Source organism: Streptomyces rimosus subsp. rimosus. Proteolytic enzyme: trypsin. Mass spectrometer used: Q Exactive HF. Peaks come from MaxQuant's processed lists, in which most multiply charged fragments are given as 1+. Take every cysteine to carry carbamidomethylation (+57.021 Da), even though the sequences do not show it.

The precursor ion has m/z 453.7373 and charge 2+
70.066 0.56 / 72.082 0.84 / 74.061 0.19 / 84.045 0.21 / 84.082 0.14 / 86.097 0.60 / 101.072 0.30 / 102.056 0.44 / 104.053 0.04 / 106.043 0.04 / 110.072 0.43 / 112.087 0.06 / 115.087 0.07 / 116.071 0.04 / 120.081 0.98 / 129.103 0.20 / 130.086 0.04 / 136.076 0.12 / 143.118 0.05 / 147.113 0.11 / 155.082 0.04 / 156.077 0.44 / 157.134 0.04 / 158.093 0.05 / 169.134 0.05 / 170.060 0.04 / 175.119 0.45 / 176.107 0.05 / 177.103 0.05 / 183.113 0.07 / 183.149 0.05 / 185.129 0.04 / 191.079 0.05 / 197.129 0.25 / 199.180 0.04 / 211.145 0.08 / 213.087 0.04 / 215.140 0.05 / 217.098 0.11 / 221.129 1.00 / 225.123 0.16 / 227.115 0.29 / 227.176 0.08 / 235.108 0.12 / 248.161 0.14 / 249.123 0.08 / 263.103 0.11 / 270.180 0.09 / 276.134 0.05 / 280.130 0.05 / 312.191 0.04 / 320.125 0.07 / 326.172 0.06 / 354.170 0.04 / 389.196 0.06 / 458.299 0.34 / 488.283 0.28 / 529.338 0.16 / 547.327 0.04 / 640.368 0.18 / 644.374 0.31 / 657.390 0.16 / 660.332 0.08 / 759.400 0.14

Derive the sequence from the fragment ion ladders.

Since the precursor at m/z 453.7373 has charge 2+, its neutral mass is 905.460 Da.

y ladder, starting at 19.018 for water plus a proton, read from the C-terminus:
y1 175.119: +156.101 = R
y(n) 488.283: +313.164 = a stretch of undetermined residues
y(n) 644.374: +156.091 = possibly R, or G + V (order not shown)
y(n) 759.400: +115.026 = D
MH+ - last y ion: 147.07 = F

Stepping through the b ions from the N-terminus, beginning from a proton (1.007):
b2 263.103: +262.096 = possibly D + F, or M + M (order not shown)
b3 320.125: +57.022 = G

Joining the ladders at b 320.125 and y 488.283: 99.07 = V

Sequence with mass gaps: FDGV{313.164}R.

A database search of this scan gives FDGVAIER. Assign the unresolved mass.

Gap 313.164 -> AIE (313.164)
Calculated mass 905.461 Da; observed 905.460 Da.

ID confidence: secure, 98%
Annotated peaks: 72.082 is immonium V | 84.045 is immonium E-H2O | 86.097 is immonium L/I | 102.056 is immonium E | 112.087 is immonium R-NH3 | 120.081 is immonium F | 158.093 is y1-NH3 | 175.119 is y1 | 235.108 is a2 | 263.103 is b2 | 320.125 is b3 | 488.283 is y4 | 644.374 is y6 | 759.400 is y7